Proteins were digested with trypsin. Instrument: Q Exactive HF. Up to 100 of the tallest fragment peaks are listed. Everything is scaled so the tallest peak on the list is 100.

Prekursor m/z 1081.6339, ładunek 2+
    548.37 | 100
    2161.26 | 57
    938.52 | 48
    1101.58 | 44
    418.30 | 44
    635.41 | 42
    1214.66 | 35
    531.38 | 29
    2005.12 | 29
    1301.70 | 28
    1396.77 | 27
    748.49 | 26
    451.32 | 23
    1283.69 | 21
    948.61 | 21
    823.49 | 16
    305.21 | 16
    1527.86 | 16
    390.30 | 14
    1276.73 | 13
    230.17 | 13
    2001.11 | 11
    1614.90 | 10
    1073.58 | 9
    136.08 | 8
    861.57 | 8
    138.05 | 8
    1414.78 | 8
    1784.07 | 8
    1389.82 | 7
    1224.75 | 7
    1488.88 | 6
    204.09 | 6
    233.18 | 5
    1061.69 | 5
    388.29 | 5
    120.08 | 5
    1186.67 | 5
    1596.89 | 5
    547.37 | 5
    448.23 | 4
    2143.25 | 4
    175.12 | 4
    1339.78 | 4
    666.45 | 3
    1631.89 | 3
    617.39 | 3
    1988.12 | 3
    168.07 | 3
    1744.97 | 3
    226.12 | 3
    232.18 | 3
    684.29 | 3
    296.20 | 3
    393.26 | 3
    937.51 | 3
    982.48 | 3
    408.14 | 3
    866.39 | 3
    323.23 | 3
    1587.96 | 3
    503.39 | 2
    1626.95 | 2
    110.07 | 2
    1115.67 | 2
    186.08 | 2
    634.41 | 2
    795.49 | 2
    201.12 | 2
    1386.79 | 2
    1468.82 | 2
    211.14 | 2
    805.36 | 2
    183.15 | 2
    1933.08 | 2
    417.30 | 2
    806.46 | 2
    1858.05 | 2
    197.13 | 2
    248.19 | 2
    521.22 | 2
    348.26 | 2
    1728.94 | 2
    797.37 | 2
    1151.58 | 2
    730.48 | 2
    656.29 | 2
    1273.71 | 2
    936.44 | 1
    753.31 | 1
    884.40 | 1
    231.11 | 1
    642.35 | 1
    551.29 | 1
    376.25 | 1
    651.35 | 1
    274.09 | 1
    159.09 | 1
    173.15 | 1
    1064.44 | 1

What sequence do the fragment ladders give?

A neutral mass of 2161.253 Da follows from the precursor at m/z 1081.6339 with charge 2+.

y series, reading in from the C-terminus, initial value water plus a proton (19.018):
y1 451.32: +432.30 = K(+304.21)
y2 548.37: +97.05 = P
y3 635.41: +87.04 = S
y4 748.49: +113.08 = L/I
y5 861.57: +113.08 = L/I
y6 948.61: +87.04 = S
y7 1061.69: +113.08 = L/I
y8 1224.75: +163.06 = Y
y9 1339.78: +115.03 = D
y10 1468.82: +129.04 = E
y11 1631.89: +163.07 = Y
y12 1744.97: +113.08 = L/I
Last y -> MH+ (whole peptide): 417.29 = L/I with the terminal +304.21

b ions, from the N-terminus, starting at a proton (1.007):
b1 418.30: +417.29 = L/I with the terminal +304.21
b2 531.38: +113.08 = L/I
b4 823.49: +292.11 = a gap that fits E + Y (order open)
b5 938.52: +115.03 = D
b6 1101.58: +163.06 = Y
b7 1214.66: +113.08 = L/I
b8 1301.70: +87.04 = S
b9 1414.78: +113.08 = L/I
b10 1527.86: +113.08 = L/I
b11 1614.90: +87.04 = S
From the last b ion to the whole peptide (MH+ - H2O): 529.35 = a gap that fits K(+304.21) + P (order open)

Match: (tmtpro)-IIYEDYISILSPK(tmtpro), calculated mass 2161.253 Da. The masses do not tell L from I, so that choice is not read from the ladders.

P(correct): 99%
Labelled peaks:
| m/z | ion |
|---|---|
| 451.32 | y1 |
| 548.37 | y2 |
| 635.41 | y3 |
| 748.49 | y4 |
| 861.57 | y5 |
| 948.61 | y6 |
| 1061.69 | y7 |
| 1224.75 | y8 |
| 1339.78 | y9 |
| 1468.82 | y10 |
| 1631.89 | y11 |
| 1744.97 | y12 |
| 418.30 | b1 |
| 531.38 | b2 |
| 823.49 | b4 |
| 938.52 | b5 |
| 1101.58 | b6 |
| 1214.66 | b7 |
| 1301.70 | b8 |
| 1414.78 | b9 |
| 1527.86 | b10 |
| 1614.90 | b11 |
| 617.39 | y3-H2O |
| 730.48 | y4-H2O |
| 1283.69 | b8-H2O |
| 1396.77 | b9-H2O |
| 1596.89 | b11-H2O |
| 390.30 | a1 |
| 503.39 | a2 |
| 666.45 | a3 |
| 795.49 | a4 |
| 1073.58 | a6 |
| 1186.67 | a7 |
| 1273.71 | a8 |
| 1386.79 | a9 |
| 201.12 | int. IS |
| 408.14 | int. YED |
| 521.22 | int. IYED |
| 136.08 | imm Y |
| 305.21 | tag ion |